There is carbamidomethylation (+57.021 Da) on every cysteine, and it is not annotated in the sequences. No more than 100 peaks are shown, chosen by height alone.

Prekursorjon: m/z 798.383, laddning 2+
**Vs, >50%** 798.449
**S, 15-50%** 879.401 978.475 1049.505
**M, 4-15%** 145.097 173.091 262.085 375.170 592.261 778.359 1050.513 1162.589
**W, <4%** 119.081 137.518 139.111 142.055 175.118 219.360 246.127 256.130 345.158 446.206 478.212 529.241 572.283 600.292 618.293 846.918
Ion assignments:
| m/z | ion |
|---|---|
| 879.40 | y8 |
| 1049.51 | y10 |
| 978.48 | y9 |
| 1162.59 | y11 |
| 778.36 | y7 |
| 173.09 | b2 |
| 375.17 | TCL internal |
| 262.09 | TC internal |
| 145.10 | a2 |
| 592.26 | y5 |
| 1050.51 | y10 iso1 |
| 529.24 | b5-H2O |
| 478.21 | y4 |
| 618.29 | b6 |
| 345.16 | CLA internal |
| 256.13 | b3-H2O |
| 446.21 | ATCL internal |
Sequence: TATCLAVTSVNSEDK
Certainty: very high
Modifications: only the fixed ones; Formula: C64H110N18O27S; Theoretical neutral mass: 1594.7509 Da; Bond coverage: 8 of 14; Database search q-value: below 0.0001; From protein: 60S ribosomal protein L7a (TRIADDRAFT_37190, B3RP05); Protein positions: 197-211; Precursor neutral mass: 1594.751 Da; Order not shown by the fragments: T1-A2, T3-C4, S9-V10, S12-K15

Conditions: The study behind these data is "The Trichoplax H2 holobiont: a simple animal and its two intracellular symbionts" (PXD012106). Sample organism: Trichoplax sp. H2. Recorded for this sample: material: whole animals. Cleavage enzyme: trypsin. Recorded with HCD fragmentation (instrument: Q Exactive).